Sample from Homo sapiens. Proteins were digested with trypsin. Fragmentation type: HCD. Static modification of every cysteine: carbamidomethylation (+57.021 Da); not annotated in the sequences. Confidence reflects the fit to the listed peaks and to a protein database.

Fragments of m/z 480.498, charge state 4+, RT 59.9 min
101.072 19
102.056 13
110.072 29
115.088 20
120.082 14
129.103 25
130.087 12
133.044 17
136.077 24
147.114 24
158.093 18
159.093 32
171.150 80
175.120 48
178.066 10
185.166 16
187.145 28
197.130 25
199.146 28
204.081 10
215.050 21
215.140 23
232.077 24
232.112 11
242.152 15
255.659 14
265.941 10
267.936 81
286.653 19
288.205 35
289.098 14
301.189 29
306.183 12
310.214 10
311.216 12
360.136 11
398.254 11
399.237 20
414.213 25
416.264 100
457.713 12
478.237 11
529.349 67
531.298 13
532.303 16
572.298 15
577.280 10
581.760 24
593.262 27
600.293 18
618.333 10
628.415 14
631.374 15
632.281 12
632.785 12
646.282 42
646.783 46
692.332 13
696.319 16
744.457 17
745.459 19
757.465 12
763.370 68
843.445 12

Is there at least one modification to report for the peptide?
Yes. Mods: deamidation on Q11.

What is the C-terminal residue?
That is arginine (R).

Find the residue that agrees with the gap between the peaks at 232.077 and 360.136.
Measured gap 128.059 versus residue mass 128.059: a match to glutamine (Q).

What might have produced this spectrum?
ACQLAHQHTDQ(deam)VIQLR [highly likely]

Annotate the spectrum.
Q immonium (101.072), H immonium (110.072), C(cam) immonium (133.044), y1-NH3 (158.093), y1 (175.120), a2 (204.081), b2 (232.077), y2 (288.205), b3 (360.136), y3-H2O (398.254), y3-NH3 (399.237), y3 (416.264), y4 (529.349), b10(2+) (581.760), y5 (628.415), b11(2+) (646.282), b11(2+) 13C (646.783), y6 (757.465)

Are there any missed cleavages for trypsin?
Count: 0.

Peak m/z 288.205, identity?
The signal at m/z 288.205 corresponds to y2, namely the last 2 residues (LR), charge 1+.